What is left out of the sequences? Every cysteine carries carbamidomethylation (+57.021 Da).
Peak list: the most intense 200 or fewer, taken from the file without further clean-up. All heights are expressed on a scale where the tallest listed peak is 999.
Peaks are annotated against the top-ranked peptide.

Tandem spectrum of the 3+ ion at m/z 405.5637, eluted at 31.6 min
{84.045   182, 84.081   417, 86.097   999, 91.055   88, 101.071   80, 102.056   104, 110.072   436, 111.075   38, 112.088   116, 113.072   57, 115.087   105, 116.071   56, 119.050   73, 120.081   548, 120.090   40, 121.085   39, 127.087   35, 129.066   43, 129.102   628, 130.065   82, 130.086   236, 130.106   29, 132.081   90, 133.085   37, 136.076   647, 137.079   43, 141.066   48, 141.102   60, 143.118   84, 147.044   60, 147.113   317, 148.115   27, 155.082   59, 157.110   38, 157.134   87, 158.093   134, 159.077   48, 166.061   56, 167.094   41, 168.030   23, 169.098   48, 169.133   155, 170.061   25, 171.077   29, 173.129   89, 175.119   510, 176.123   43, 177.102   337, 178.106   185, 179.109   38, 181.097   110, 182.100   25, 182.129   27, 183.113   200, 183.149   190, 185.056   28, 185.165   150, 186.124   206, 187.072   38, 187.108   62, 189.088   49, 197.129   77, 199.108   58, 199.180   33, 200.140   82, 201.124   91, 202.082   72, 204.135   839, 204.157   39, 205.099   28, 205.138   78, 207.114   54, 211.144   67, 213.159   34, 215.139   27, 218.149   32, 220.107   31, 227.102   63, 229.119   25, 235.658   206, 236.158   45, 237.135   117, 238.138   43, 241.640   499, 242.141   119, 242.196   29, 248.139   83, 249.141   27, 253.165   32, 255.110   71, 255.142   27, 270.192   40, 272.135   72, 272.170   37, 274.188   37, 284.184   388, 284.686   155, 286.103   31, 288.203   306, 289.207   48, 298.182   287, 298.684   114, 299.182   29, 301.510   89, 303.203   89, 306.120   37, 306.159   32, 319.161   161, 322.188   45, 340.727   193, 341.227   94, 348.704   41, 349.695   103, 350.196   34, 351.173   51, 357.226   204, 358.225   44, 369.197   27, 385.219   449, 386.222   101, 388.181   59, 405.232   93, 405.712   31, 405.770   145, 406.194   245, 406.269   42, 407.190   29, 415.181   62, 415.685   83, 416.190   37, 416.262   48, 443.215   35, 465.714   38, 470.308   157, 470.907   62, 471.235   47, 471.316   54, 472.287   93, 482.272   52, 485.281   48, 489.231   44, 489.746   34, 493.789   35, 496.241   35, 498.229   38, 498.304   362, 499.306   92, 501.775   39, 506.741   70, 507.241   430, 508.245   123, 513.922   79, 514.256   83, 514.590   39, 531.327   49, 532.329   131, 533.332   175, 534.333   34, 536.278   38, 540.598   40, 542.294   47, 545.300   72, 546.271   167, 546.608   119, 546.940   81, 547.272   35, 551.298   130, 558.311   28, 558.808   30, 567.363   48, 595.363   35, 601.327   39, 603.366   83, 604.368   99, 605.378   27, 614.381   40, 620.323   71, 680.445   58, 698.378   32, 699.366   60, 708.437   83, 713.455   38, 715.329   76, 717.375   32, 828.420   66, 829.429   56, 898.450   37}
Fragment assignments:
mz,ion
147.113,y1
204.135,y2
319.161,y3
507.241,y5
620.323,y6
717.375,y7
493.789,y9^2+
551.298,y10^2+
229.119,b2
385.219,b3
498.304,b4
298.182,b5^2+
708.437,b6
129.102,y1-18
130.086,y1-17
186.124,y2-18
187.108,y2-17
388.181,y4-18
489.231,y5-18
699.366,y7-18
542.294,y10-18^2+
201.124,a2
357.226,a3
470.308,a4
680.445,a6
482.272,DRIP internal
84.081,K-17 immonium
86.097,L/I immonium
112.088,R-17 immonium
130.106,y1-18 M+1
148.115,y1 M+1
205.138,y2 M+1
298.684,b5^2+ M+1
386.222,b3 M+1
471.316,a4 M+1
499.306,b4 M+1
508.245,y5 M+1
Best match: LDRIPLTSN[+0.9840]GK
ID confidence: near certain, 99%
PTMs: deamidation on N9 | Chemical formula: C52H91N15O18 | Monoisotopic mass: 1213.6667 Da | Precursor mass error: +2.2 ppm | Explained intensity: 36% | Bond coverage: 9 of 10 | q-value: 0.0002 | Order taken from the database: T7-S8

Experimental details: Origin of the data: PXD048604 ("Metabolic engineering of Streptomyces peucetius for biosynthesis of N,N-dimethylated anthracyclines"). The biological source of the sample is Streptomyces peucetius subsp. caesius. Protease: trypsin. The instrument in this experiment was Q Exactive HF; ions were fragmented by HCD.